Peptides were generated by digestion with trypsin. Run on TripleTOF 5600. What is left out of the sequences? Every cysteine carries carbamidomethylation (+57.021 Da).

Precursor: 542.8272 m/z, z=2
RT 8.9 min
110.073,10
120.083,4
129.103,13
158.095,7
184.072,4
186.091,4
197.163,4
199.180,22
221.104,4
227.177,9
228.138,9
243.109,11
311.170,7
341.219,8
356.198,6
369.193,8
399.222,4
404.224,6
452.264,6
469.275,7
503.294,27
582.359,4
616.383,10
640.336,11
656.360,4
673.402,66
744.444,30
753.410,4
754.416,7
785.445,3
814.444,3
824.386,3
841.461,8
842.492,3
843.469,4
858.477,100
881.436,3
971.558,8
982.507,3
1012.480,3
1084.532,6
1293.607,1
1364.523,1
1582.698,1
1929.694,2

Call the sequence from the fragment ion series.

Precursor m/z = 542.8272, charge = 2+, neutral mass = 1083.640 Da.

The y series is read from the C-terminus and starts from water plus a proton (19.018):
y 404.224: +385.206 = a gap, not read here
y 503.294: +99.070 = V
y 616.383: +113.089 = L/I
y 673.402: +57.019 = G
y 744.444: +71.042 = A
y 858.477: +114.033 = N
y 971.558: +113.081 = L/I
Remainder from the last y ion to MH+: 113.09 = L/I

b ions: N-terminus first, starting mass one proton (1.007):
b2 227.177: +226.170 = perhaps L/I + L/I
b3 341.219: +114.042 = N
b 469.275: +128.056 = possibly Q, or A + G (order not shown)
b 582.359: +113.084 = L/I

Together the steps give LLNAGLV<gap 385.206>, with each open stretch written as its mass. Read L as L or I.

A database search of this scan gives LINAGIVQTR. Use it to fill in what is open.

385.206 Da is QTR, whose residues add up to 385.207.
Total: 1083.640 Da calculated, 1083.640 Da from the precursor.

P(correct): 99%
Fragment assignments: y1-NH3 (158.095) | a2 (199.180) | b2 (227.177) | internal NAG (243.109) | b3 (341.219) | y3 (404.224) | b5 (469.275) | y4 (503.294) | b6 (582.359) | y5 (616.383) | y6-NH3 (656.360) | y6 (673.402) | y7 (744.444) | y8-NH3 (841.461) | y8 (858.477) | y9 (971.558)